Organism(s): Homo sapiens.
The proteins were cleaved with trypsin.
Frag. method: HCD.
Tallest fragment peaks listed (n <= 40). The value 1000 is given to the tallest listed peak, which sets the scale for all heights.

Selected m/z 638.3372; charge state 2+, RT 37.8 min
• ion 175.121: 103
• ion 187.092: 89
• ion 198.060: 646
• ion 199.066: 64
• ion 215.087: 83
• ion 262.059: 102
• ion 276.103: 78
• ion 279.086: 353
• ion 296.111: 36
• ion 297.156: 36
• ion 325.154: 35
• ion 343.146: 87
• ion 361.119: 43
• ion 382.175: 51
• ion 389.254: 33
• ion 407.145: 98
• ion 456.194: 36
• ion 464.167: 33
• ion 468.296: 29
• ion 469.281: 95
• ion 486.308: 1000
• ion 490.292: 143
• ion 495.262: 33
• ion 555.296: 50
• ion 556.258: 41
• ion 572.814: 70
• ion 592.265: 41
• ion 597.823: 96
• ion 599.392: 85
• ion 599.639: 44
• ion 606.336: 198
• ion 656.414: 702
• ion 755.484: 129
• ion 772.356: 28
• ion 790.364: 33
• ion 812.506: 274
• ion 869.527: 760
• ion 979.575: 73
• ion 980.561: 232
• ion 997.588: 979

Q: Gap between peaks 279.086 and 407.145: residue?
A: Between the peaks lies a gap of 128.059, matching glutamine (Q), for which the residue mass is 128.059.

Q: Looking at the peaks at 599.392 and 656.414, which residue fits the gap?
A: The residue mass of glycine (G) is 57.021, which matches the gap of 57.022.

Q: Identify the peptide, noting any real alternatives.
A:
* MM(ox)QGGVGIPTIR [98%]

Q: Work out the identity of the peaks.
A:
y1 175.12
b2-CH4SO 215.09
int. M(ox)Q 276.10
b2 279.09
b3-CH4SO 343.15
y3 389.25
b3 407.15
b4 464.17
y4-H2O 468.30
y4-NH3 469.28
y4 486.31
y10-H2O++ 490.29
b6-CH4SO 556.26
y11++ 572.81
y5 599.39
precursor-CH4SO++ 606.34
y6 656.41
y7 755.48
b8-H2O 772.36
b8 790.36
y8 812.51
y9 869.53
y10-H2O 979.58
y10-NH3 980.56
y10 997.59

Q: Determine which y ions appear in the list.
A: y1, y3, y4, y5, y6, y7, y8, y9, y10 and y11.

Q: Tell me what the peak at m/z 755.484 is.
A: m/z 755.484 is identified as y7, representing the last 7 residues (VGIPTIR), charge 1+.

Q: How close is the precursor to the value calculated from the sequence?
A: The calculated m/z is 638.3310, so the error is +9.7 ppm.

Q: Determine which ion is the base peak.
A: The ion y4 gives the peak at m/z 486.308; it corresponds to the last 4 residues (PTIR), charge 1+.